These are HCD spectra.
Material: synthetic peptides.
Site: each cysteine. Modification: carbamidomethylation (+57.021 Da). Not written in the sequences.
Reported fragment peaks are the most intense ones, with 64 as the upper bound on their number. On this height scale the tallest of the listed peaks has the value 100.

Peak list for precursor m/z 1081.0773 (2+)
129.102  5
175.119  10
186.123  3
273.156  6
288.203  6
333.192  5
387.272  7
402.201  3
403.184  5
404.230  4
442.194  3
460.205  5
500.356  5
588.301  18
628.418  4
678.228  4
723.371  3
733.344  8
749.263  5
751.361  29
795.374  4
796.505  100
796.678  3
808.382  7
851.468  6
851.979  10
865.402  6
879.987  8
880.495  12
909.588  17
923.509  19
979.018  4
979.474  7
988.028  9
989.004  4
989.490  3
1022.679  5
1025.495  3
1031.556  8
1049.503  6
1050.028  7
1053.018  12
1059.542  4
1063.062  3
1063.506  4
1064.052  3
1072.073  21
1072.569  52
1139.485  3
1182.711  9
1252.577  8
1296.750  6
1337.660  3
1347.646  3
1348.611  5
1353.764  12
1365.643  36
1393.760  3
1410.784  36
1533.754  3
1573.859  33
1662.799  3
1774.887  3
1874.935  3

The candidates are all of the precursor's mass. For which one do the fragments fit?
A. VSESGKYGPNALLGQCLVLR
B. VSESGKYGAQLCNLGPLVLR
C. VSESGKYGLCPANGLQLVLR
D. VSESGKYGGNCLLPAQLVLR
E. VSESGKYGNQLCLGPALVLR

VSESGKYGGNCLLPAQLVLR, labeled D. The b and y ion matches total 18 for A, 18 for B, 20 for C, 29 for D and 18 for E.

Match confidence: almost certain, 99%
Interpreted peaks:
175.12: y1
186.12: internal-GK
273.16: internal-SGK
288.20: y2
387.27: y3
402.20: internal-ESGK
403.18: b4
442.19: b5-18
460.21: b5
500.36: y4
588.30: b6
628.42: y5
723.37: a7
733.34: b7-18
751.36: b7
796.51: y7
808.38: b8
851.47: y15^2
865.40: b9
879.99: y16^2
880.50: y16^2 M+1
909.59: y8
923.51: y17^2
979.02: y18-18^2
988.03: y18^2
1022.68: y9
1031.56: y19^2
1072.07: prec-18^2
1072.57: prec-17^2
1139.49: b11
1182.71: y10
1252.58: b12
1296.75: y11
1337.66: a13
1347.65: b13-18
1348.61: b13-17
1353.76: y12
1365.64: b13
1393.76: y13-17
1410.78: y13
1533.75: b15
1573.86: y14
1774.89: b17